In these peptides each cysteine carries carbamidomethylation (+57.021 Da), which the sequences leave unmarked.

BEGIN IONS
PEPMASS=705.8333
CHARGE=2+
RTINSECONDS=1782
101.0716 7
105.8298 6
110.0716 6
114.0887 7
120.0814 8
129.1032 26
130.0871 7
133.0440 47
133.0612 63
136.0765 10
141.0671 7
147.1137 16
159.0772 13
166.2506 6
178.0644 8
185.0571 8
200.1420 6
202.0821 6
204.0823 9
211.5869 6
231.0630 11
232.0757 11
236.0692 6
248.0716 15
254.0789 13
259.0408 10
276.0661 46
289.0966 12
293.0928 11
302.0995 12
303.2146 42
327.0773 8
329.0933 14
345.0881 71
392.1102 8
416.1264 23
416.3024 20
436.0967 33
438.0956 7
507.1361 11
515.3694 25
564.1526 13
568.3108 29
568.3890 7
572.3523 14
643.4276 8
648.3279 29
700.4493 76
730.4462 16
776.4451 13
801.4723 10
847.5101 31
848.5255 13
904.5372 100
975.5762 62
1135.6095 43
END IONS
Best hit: DCCAGFGQVIRK
Estimated confidence: 99%
Formula: C58H95N19O18S2
Calculated mass: 1409.6544 Da
Error: -1.7 ppm
Intensity explained: 64%
Bonds covered: 11 of 11
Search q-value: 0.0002
Order taken from the database: none
Interpreted peaks:
101.07 Q immonium
120.08 F immonium
129.10 y1-H2O+
130.09 y1-NH3+
133.04 C(cam) immonium
147.11 y1+
204.08 int CA-CO
232.08 int CA
248.07 a2+
276.07 b2+
289.10 int CAG
303.21 y2+
392.11 int CCA
416.30 y3+
436.10 b3+
507.14 b4+
515.37 y4+
564.15 b5+
568.31 y10++
643.43 y5+
648.33 y11++
700.45 y6+
847.51 y7+
904.54 y8+
975.58 y9+
1135.61 y10+

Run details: The protease used was trypsin. Run on Q Exactive, fragmented with HCD.